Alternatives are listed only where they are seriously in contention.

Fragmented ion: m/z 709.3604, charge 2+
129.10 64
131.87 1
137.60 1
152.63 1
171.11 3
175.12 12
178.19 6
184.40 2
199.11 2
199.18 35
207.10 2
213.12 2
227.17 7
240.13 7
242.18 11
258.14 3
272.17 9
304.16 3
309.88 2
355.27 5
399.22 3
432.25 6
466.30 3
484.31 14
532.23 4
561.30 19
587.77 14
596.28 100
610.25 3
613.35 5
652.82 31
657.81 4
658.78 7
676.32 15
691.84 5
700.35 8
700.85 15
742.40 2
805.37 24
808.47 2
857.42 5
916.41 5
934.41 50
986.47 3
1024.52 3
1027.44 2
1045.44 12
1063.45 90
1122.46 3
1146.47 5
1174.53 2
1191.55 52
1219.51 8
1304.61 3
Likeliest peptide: LLKEEEDEKER [confident]
Modified residues: none
Elemental formula: C59H100N16O24
Precursor error: -2.4 ppm
Bond coverage: 10 of 10
Protein: Microfibrillar-associated protein 3-like (MFAP3L, O75121)
Measured neutral mass: 1416.706 Da
Assigned peaks:
y1 175.12
a2 199.18
b2 227.17
internal KE-H2O 240.13
internal LK 242.18
internal KE 258.14
y2 304.16
b3 355.27
y3 432.25
b4-H2O 466.30
b4 484.31
y8²⁺ 532.23
y4 561.30
y9-NH3²⁺ 587.77
y9²⁺ 596.28
b5 613.35
y10²⁺ 652.82
y5 676.32
prec-H2O²⁺ 700.35
prec-NH3²⁺ 700.85
b6 742.40
y6 805.37
b7 857.42
y7-H2O 916.41
y7 934.41
b8 986.47
y8-H2O 1045.44
y8 1063.45
y9-NH3 1174.53
y9 1191.55
y10 1304.61

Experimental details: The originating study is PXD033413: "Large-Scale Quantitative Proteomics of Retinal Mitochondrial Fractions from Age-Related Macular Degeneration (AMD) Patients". The specimen is from Homo sapiens. Conditions of this sample: material: retinal pigment epithelium, organelle-enriched fraction; clinical group: no AMD (Minnesota Grading System stage 1). Digestion protease: trypsin. Instrument for these spectra: Orbitrap Fusion Lumos.